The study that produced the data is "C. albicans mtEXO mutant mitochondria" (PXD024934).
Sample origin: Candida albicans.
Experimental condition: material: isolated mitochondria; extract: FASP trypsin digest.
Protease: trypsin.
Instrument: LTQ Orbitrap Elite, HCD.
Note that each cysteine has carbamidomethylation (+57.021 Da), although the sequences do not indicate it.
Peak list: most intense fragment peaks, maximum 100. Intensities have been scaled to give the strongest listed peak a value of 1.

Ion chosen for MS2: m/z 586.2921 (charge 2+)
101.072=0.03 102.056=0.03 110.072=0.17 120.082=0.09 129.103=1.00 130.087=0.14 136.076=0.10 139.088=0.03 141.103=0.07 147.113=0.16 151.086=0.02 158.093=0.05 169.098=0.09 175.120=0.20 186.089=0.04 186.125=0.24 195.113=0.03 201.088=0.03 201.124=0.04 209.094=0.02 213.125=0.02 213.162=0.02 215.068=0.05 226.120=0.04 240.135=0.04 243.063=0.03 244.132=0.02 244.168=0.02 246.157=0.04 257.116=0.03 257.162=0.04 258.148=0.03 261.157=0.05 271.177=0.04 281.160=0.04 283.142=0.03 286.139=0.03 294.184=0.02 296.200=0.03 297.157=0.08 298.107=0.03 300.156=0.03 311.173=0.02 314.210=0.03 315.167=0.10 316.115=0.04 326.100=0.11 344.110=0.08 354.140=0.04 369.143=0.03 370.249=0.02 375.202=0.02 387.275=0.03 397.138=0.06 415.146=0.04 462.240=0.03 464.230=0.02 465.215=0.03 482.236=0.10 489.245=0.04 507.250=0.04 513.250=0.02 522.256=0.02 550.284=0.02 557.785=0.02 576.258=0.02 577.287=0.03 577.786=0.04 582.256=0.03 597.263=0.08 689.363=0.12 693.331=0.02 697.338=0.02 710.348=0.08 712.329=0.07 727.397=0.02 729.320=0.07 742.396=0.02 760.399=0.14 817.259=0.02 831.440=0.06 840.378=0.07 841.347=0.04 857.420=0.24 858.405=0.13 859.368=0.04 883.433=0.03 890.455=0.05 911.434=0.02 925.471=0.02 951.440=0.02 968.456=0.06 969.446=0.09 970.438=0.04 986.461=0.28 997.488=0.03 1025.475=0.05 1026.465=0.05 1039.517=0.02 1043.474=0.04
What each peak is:
y(1) 147.113
y(2) 261.157
y(5) 597.263
y(6) 710.348
y(7) 857.420
y(8) 986.461
y(9)²⁺ 557.785
b(2) 186.125
b(3) 315.167
b(4) 462.240
b(6) 712.329
b(7) 840.378
b(8) 911.434
b(9) 1025.475
b(9)²⁺ 513.250
y(1)-H2O 129.103
y(1)-NH3 130.087
y(2)-NH3 244.132
y(6)-NH3 693.331
y(8)-H2O 968.456
y(8)-NH3 969.446
b(2)-NH3 169.098
b(3)-H2O 297.157
a(8) 883.433
precursor-H2O²⁺ 577.287
precursor-NH3²⁺ 577.786
imm Q 101.072
imm E 102.056
imm F 120.082
Best match: GKEFIDQANK with a sodium ion in place of a proton (+21.982 Da) (unlocalised)
Match probability: 0.90
Protein: Mitochondrial outer membrane protein OM14 C-terminal domain-containing protein (CAALFM_C101490WA, Q5A8Z9) | Position in protein: 48-57 | Taxon: Candida albicans